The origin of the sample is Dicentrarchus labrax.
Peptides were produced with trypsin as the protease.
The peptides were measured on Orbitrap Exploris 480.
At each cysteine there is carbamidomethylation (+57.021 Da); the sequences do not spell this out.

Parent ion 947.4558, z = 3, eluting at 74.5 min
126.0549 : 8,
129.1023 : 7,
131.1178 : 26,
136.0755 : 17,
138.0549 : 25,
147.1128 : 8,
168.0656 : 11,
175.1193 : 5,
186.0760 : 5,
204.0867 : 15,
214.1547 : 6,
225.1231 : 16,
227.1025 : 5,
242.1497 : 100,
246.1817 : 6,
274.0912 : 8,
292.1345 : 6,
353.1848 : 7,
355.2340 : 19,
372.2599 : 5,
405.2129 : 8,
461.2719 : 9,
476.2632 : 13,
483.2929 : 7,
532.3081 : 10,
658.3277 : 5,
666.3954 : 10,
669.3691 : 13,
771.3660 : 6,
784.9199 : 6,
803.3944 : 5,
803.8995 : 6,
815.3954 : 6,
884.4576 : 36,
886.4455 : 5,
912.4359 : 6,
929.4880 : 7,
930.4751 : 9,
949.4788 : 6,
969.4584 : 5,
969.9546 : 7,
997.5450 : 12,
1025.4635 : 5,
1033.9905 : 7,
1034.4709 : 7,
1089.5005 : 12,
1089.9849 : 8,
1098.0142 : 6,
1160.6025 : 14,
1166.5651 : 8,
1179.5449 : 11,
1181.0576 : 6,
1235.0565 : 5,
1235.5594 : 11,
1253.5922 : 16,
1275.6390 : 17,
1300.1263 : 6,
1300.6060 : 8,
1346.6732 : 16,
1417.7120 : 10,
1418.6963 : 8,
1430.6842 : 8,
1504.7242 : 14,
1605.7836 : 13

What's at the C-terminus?
Lysine, symbol K.

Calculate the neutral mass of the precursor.
2839.346 Da, found by subtracting 1.00728 from the m/z and multiplying the difference by 3.

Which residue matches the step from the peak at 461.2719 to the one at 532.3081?
Taking the difference yields 71.0362, in agreement with alanine (A), residue mass 71.0371.

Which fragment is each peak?
147.1128 y1+
246.1817 y2+
461.2719 y4+
532.3081 y5+
669.3691 y6+
884.4576 y8+
997.5450 y9+
1160.6025 y10+
1275.6390 y11+
1346.6732 y12+
1417.7120 y13+
1504.7242 y14+
1605.7836 y15+
803.3944 y15++
912.4359 y17++
969.4584 y18++
1033.9905 y19++
1098.0142 y20++
1179.5449 y21++
1300.1263 y23++
242.1497 b2+
355.2340 b3+
483.2929 b4+
1235.5594 b10+
129.1023 y1-H2O+
1025.4635 y19-NH3++
1089.5005 y20-NH3++
1235.0565 y22-NH3++
225.1231 b2-NH3+
886.4455 b7-NH3+
214.1547 a2+
405.2129 int(LQY)
136.0755 imm(Y)
803.8995 y15++ 13C
969.9546 y18++ 13C

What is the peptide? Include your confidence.
LQLQYQENSMTSAADYISQHASQVK
Certainty: confident

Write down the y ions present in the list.
y1, y2, y4, y5, y6, y8, y9, y10, y11, y12, y13, y14, y15, y17, y18, y19, y20, y21 and y23.